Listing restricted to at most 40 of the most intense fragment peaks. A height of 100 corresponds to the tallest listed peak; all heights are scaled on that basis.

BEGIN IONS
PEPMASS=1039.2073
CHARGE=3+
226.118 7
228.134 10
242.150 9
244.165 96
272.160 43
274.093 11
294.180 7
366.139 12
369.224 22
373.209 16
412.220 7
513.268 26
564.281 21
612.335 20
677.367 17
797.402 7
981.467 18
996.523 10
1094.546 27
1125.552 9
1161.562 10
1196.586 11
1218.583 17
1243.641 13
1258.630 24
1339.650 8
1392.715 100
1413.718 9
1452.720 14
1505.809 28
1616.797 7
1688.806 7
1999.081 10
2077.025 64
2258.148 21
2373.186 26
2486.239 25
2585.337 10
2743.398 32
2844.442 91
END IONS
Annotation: a2 244.165; b2 272.160; b3 373.209; b4-H2O 412.220; b5-H2O 513.268; y5 564.281; b6-H2O 612.335; y6 677.367; y9 996.523; y10 1125.552; b23-H2O++ 1161.562; y11 1196.586; y24++ 1243.641; y13 1392.715; y28-H2O++ 1413.718; y14 1505.809; y19 1999.081; y22 2258.148; y23 2373.186; y24 2486.239; y25 2585.337; y27 2743.398; y28 2844.442
Ranked matches:
1. [Carbamidomethyl]-TLTGTVIDSGDGVTHVIPVAEGYVIGSC[Carbamidomethyl]IK - very weak
Precursor neutral mass: 3114.600 Da

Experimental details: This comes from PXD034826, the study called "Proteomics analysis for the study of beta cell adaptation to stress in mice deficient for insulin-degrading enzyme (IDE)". Organism(s): Mus musculus. The protease here was trypsin. Acquired on timsTOF. Processing: isotope clusters collapsed and converted to charge 1; other peaks left as measured.